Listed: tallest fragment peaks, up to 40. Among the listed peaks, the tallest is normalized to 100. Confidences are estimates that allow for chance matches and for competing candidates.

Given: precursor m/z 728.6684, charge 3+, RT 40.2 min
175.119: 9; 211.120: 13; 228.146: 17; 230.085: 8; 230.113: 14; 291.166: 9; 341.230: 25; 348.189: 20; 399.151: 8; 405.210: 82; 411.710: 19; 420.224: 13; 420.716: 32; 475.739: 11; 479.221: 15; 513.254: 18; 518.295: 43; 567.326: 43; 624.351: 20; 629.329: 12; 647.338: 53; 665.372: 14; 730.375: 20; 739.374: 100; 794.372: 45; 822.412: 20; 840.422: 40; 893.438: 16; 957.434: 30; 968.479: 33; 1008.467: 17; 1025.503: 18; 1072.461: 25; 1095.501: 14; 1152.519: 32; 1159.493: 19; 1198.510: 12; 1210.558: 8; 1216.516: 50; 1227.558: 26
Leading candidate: ARLPEGDTQGSDYM[+15.9949]ELGGGSK, 99%
Mods: oxidation on M14 | Elemental formula: C89H142N26O36S | Precursor error: +1.5 ppm | Intensity explained: 95% | Cleavages seen: 16 of 20 | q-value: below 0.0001 | Protein: peptidylprolyl isomerase (Esi_0176_0065, D8LGT5) | Location: 97-117 | Order taken from the database: A1-R2, P4-E5, G19-K21
Marked peaks:
175.119: 9 ?; 211.120: 13 b2-17; 228.146: 17 b2; 230.085: 8 ?; 230.113: 14 internal-TQ; 291.166: 9 y3; 341.230: 25 b3; 348.189: 20 y4; 399.151: 8 internal-PEGD; 405.210: 82 y5; 411.710: 19 b8-18^2; 420.224: 13 ?; 420.716: 32 b8^2; 475.739: 11 b9-18^2; 479.221: 15 y9^2; 513.254: 18 b10^2; 518.295: 43 y6; 567.326: 43 b5; 624.351: 20 b6; 629.329: 12 y7-18; 647.338: 53 y7; 665.372: 14 ?; 730.375: 20 y8-64; 739.374: 100 b7; 794.372: 45 y8; 822.412: 20 b8-18; 840.422: 40 b8; 893.438: 16 y9-64; 957.434: 30 y9; 968.479: 33 b9; 1008.467: 17 b10-17; 1025.503: 18 b10; 1072.461: 25 y10; 1095.501: 14 b11-17; 1152.519: 32 y12-64; 1159.493: 19 y11; 1198.510: 12 y12-18; 1210.558: 8 ?; 1216.516: 50 y12; 1227.558: 26 b12

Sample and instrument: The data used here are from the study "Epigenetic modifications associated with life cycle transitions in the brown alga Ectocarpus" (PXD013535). The sample was prepared from Ectocarpus siliculosus. The sample: strain: Ec32; material: histones from isolated nuclei; extract: acid-extracted histones, SDS-PAGE gel band, protease digest. For digestion, trypsin was used. MS/MS on Q Exactive HF-X, fragmentation by HCD.